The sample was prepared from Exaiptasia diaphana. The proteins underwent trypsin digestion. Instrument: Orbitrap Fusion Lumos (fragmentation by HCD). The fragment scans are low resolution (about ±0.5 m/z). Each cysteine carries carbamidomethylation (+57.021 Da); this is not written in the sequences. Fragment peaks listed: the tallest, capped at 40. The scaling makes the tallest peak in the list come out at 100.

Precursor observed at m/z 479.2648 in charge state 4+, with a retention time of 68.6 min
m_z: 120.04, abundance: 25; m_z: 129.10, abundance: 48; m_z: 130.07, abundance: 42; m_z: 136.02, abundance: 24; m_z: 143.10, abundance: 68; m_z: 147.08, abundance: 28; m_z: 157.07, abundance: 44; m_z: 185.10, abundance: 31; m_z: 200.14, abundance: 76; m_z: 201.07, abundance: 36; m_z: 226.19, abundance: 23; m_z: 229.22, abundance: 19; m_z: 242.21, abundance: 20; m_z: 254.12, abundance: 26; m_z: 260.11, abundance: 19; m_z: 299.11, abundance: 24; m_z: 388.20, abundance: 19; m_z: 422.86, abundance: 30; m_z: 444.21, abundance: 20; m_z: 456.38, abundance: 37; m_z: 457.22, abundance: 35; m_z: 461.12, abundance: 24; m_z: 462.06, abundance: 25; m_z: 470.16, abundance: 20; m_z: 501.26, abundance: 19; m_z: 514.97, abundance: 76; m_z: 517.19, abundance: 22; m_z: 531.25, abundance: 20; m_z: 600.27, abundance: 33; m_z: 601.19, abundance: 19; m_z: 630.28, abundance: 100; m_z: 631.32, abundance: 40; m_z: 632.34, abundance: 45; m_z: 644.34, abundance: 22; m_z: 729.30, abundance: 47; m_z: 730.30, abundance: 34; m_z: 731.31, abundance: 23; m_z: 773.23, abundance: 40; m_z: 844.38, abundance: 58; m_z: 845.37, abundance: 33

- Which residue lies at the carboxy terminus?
  Lysine (K).

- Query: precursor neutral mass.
  1913.030 Da; that is (m/z − 1.00728) times 4.

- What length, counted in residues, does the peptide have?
  Its length is 17 residues.

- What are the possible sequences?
  GKNWDGDIALDDILLKK, confident, 98%

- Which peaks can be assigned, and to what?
  y1-18	129.10
y1	147.08
y3	388.20
y7^2	422.86
b9-18^2 or y8-18^2	470.16
y4	501.26
y9^2	514.97
y6	729.30
b7	773.23
y7	844.38
y7 isotope	845.37